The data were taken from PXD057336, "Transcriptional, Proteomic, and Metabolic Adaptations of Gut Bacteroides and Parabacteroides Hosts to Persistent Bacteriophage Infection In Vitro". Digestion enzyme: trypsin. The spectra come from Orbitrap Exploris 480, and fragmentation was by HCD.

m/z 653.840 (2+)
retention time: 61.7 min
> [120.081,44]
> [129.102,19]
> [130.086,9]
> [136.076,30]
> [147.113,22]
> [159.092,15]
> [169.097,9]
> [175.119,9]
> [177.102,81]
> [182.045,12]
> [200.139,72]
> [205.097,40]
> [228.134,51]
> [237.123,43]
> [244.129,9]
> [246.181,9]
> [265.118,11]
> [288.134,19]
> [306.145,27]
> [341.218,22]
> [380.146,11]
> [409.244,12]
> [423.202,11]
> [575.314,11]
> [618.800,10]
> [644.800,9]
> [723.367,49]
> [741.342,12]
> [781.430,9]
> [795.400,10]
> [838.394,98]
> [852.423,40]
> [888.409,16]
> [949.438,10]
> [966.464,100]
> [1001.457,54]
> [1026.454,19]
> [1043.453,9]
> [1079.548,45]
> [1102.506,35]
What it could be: {"NLINGGYTGELR": "confident, 99%"}
Modified residues: none; Formula: C56H91N17O19; Theoretical neutral mass: 1305.6677 Da; Explained intensity: 40%; Bond coverage: 6 of 11; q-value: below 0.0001; Order not shown by the fragments: N1-L2, G6-Y7, T8-L11
Marked peaks: immonium Y at 136.076, y1 at 175.119, a2 at 200.139, b2 at 228.134, int YT-CO at 237.123, int YT at 265.118, b3 at 341.218, y5 at 575.314, y7 at 795.400, y8 at 852.423, y9-NH3 at 949.438, y9 at 966.464, y10 at 1079.548
Looks chimeric with: GFTYDAGADYVK/2 at m/z 653.80, with y1 at 147.113, b2 at 205.097, y2 at 246.181, b3 at 306.145, y3 at 409.244, y7 at 723.367, y8 at 838.394, y9 at 1001.457, y10 at 1102.506